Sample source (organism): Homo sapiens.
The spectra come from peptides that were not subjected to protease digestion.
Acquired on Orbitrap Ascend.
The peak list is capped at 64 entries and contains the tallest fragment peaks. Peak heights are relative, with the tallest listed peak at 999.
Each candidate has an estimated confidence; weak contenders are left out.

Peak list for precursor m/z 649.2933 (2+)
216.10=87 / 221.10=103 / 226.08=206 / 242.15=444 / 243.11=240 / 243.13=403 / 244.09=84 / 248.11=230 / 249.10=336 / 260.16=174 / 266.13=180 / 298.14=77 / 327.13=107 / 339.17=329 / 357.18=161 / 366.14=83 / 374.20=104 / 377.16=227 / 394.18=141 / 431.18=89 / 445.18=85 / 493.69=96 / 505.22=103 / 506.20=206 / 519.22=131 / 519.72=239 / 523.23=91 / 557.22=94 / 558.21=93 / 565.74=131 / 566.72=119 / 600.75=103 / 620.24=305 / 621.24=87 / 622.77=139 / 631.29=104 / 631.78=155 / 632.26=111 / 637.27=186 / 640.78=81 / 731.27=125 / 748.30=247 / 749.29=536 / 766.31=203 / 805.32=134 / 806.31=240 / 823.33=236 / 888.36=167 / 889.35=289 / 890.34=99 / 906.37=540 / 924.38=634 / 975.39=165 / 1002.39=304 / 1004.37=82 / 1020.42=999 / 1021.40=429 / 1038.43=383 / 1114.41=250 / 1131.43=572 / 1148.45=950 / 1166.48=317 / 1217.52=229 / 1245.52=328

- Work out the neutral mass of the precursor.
  The neutral mass is 1296.572 Da, from (m/z − 1.00728) × 2.

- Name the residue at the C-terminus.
  Leucine or isoleucine, i.e. L/I.

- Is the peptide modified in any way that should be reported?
  Nope.

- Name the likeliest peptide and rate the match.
  QHQENEGTNQL [confident]

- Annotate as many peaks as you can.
  216.10  internal TN
226.08  internal EN-H2O
242.15  y2-H2O
243.11  internal NQ
243.13  y2-NH3
244.09  internal EN
248.11  b2-H2O
249.10  b2-NH3
260.16  y2
266.13  b2
357.18  y3-NH3
374.20  y3
377.16  b3-NH3
394.18  b3
505.22  b4-H2O
506.20  b4-NH3
519.72  b9++
523.23  b4
620.24  b5-NH3
637.27  b5
640.78  parent-NH3++
748.30  b6-H2O
749.29  b6-NH3
766.31  b6
805.32  b7-H2O
806.31  b7-NH3
823.33  b7
906.37  b8-H2O
924.38  b8
1020.42  b9-H2O
1021.40  b9-NH3
1038.43  b9
1166.48  b10

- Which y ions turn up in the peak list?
  y2 and y3.

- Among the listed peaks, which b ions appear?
  b2, b3, b4, b5, b6, b7, b8, b9 and b10.